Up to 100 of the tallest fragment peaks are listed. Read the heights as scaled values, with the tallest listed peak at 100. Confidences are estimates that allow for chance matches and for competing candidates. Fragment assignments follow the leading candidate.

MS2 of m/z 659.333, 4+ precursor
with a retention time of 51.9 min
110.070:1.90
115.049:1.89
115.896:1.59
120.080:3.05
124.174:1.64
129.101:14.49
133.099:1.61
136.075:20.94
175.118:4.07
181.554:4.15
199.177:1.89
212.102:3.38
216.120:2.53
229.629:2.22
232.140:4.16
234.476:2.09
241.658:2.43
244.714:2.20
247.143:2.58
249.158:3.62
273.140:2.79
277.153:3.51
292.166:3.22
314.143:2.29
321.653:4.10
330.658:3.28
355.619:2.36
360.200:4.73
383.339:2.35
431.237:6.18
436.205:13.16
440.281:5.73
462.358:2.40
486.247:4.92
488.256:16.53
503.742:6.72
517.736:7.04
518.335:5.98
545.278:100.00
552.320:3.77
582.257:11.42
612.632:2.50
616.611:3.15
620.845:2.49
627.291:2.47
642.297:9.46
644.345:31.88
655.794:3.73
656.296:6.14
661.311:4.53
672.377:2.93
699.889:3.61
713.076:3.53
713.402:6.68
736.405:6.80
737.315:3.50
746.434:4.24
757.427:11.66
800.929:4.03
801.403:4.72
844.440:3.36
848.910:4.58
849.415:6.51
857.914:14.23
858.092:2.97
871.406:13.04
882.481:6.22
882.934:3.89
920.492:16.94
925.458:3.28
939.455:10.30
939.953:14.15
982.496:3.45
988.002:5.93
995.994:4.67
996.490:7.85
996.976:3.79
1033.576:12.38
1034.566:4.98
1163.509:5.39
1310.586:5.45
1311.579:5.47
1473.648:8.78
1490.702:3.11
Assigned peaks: 175.118: y1 | 232.140: y2 | 360.200: y3 | 431.237: y4 | 216.120: y4^2 | 488.256: y5 | 545.278: y6 | 273.140: y6^2 | 644.345: y7 | 757.427: y8 | 920.492: y9 | 1033.576: y10 | 736.405: y13^2 | 800.929: y14^2 | 988.002: y17^2 | 486.247: b5 | 330.658: b7^2 | 871.406: b9 | 436.205: b9^2 | 517.736: b10^2 | 1163.509: b11 | 582.257: b11^2 | 1310.586: b12 | 655.794: b12^2 | 1473.648: b13 | 737.315: b13^2 | 857.914: b15^2 | 939.455: b16^2 | 995.994: b17^2 | 642.297: b7-18 | 321.653: b7-18^2 | 848.910: b15-18^2 | 115.049: int(GG) | 212.102: int(PN) | 249.158: int(LY-28) | 277.153: int(LY) | 292.166: int(YK) | 314.143: int(GGAQ) | 518.335: int(KLYL) | 552.320: int(FYKL) | 110.070: immonium H | 120.080: immonium F | 136.075: immonium Y | 849.415: b15-18^2 M+1 | 939.953: b16^2 M+1 | 996.490: b17^2 M+1 | 1311.579: b12 M+1
Top hit: PPGPHSSPNYEFYKLYLVGGAQGR
Posterior probability: 99%
Mods: none; Elemental formula: C122H176N32O34; Backbone bonds with an ion: 17 of 23; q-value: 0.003; From protein: Ephrin-B3 (EFNB3, Q15768); Protein positions: 67-90; Observed mass: 2633.303 Da; Order taken from the database: P1-H5, P8-N9

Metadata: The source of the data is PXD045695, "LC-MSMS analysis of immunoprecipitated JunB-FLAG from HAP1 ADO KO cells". The biological source of the sample is Homo sapiens. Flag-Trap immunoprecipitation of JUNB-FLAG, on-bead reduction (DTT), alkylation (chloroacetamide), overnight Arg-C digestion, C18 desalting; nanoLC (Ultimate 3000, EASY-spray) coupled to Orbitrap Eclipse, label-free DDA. Sample details: strain: HAP1; material: cells; genotype: ADO knockout, transfected with JUNB-FLAG plasmid; health: chronic myelogenous leukemia derived cell line; treatment: non-targeting control siRNA; dose: 25 nM siRNA; medium: IMDM; extract: JUNB-FLAG immunoprecipitation (Flag-Trap), Arg-C digest. These are HCD spectra acquired on Orbitrap Eclipse.